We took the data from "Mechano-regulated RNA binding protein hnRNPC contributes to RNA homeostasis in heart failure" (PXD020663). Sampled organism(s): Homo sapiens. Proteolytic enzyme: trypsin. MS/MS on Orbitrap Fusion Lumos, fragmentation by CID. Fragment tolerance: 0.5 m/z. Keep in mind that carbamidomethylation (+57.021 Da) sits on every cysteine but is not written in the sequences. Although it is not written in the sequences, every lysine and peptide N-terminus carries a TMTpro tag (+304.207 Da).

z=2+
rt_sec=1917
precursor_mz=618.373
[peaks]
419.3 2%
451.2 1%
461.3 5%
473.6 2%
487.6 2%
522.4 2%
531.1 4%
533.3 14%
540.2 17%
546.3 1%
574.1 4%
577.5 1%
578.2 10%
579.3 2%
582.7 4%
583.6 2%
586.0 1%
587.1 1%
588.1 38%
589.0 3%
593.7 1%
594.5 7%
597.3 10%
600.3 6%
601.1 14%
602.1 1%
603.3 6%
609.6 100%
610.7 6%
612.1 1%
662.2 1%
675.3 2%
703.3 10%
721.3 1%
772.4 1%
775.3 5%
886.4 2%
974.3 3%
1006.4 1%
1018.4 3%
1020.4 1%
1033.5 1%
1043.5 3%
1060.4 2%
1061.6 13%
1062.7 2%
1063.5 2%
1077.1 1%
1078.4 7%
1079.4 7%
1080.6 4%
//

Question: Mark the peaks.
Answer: {"y5+": 533.3, "y7+": 775.3, "b1+": 461.3, "b2+": 574.1, "b3+": 703.3, "b6+": 974.3, "b7+": 1061.6, "b7-H2O+": 1043.5, "precursor-H2O++": 609.6, "b7+ 13C": 1062.7}

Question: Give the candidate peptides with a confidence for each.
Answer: RLESLASR
Certainty: strong, 90%

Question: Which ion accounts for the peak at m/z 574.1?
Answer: The peak at m/z 574.1 is b2+: the first 2 residues (RL), charge 1+.

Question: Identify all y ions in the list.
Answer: y5 and y7.

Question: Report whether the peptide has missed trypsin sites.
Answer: Yes, 1: after R1.